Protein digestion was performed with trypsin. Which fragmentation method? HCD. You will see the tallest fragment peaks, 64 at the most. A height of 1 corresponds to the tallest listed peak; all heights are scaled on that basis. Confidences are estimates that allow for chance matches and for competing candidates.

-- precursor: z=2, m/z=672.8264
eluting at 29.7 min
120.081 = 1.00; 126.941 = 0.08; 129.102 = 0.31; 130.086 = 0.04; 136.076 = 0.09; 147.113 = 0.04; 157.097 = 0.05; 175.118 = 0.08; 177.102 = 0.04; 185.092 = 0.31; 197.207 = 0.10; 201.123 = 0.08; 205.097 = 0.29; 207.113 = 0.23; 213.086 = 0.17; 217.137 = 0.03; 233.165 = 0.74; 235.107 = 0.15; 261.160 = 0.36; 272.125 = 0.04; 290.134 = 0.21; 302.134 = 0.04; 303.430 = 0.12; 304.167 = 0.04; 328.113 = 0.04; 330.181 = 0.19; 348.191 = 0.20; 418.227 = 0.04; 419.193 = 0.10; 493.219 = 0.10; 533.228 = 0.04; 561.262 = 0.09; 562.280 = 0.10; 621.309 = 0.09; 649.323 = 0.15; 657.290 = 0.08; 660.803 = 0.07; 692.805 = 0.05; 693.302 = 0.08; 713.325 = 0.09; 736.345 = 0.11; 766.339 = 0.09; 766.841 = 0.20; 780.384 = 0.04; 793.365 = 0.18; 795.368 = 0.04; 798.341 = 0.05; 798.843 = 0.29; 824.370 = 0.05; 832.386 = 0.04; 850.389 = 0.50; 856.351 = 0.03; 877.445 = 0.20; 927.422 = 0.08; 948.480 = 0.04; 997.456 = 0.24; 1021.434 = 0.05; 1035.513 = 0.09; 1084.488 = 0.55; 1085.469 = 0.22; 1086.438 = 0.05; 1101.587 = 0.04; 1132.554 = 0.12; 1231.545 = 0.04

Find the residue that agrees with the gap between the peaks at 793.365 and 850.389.
The gap equals 57.024 and corresponds to glycine (G), which has a residue mass of 57.021.

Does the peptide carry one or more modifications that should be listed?
The answer is no.

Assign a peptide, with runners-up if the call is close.
- LFSFGGSSGSKPSS (high)

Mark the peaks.
ion	m/z
immonium F	120.081
internal PS-28	157.097
internal FG-28	177.102
internal PS	185.092
internal FG	205.097
internal FS-28	207.113
a2	233.165
internal FS	235.107
b2	261.160
y3-18	272.125
y3	290.134
b3-18	330.181
b3	348.191
y4	418.227
y6	562.280
y7	649.323
y8	736.345
y9	793.365
y10-18	832.386
y10	850.389
b10	927.422
y11	997.456
y12	1084.488
y13	1231.545

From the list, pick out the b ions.
b2, b3 and b10.

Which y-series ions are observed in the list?
y3, y4, y6, y7, y8, y9, y10, y11, y12 and y13.

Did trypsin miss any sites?
Count: 0.

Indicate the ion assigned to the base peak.
The peak at m/z 120.081 is immonium F: the immonium ion of phenylalanine.